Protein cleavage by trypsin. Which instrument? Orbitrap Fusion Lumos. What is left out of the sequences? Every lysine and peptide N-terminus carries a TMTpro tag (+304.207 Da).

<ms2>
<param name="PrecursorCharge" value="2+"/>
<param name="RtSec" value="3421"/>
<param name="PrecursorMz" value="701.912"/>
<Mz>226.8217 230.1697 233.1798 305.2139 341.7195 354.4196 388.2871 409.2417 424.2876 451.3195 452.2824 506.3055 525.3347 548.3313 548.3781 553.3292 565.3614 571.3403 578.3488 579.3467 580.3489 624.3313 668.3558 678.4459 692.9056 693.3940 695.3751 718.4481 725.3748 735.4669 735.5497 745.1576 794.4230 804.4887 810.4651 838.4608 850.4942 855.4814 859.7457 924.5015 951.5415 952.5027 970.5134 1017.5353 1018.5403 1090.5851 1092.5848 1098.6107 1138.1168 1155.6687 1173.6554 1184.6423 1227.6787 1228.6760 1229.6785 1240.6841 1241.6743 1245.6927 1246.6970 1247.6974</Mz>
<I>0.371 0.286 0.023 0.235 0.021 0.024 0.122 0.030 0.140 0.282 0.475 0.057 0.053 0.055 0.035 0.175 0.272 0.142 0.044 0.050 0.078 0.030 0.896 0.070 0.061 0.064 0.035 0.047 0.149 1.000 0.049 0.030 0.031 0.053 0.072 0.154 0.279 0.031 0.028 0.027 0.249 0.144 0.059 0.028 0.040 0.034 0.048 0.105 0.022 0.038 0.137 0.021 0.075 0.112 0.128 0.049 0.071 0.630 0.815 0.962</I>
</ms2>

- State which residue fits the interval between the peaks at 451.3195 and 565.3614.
  Gap: 114.0419 | Match: asparagine (N) | Residue mass: 114.0429

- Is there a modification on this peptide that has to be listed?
  Yes, this peptide carries deamidation on N3.

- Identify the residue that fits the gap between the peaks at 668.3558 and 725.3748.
  Measured gap 57.0190 versus residue mass 57.0215: a match to glycine (G).

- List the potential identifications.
  * FTN(+0.98)GINK: 99%

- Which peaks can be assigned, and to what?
  cleaved tag 305.2139, a1 424.2876, y1 451.3195, b1 452.2824, a2 525.3347, y2-NH3 548.3313, b2 553.3292, y2 565.3614, b3 668.3558, y3 678.4459, parent-H2O^2 692.9056, parent-NH3^2 693.3940, b4 725.3748, y4 735.4669, a5 810.4651, b5 838.4608, y5 850.4942, y6 951.5415, b6 952.5027

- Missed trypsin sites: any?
  The peptide contains none.

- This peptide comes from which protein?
  VWFA domain-containing protein (Bd0412, Q6MQP8), residues 96 to 102.

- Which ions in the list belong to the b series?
  b1, b2, b3, b4, b5 and b6.

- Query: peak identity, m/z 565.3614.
  The m/z 565.3614 peak is y2, meaning the last 2 residues (NK), charge 1+.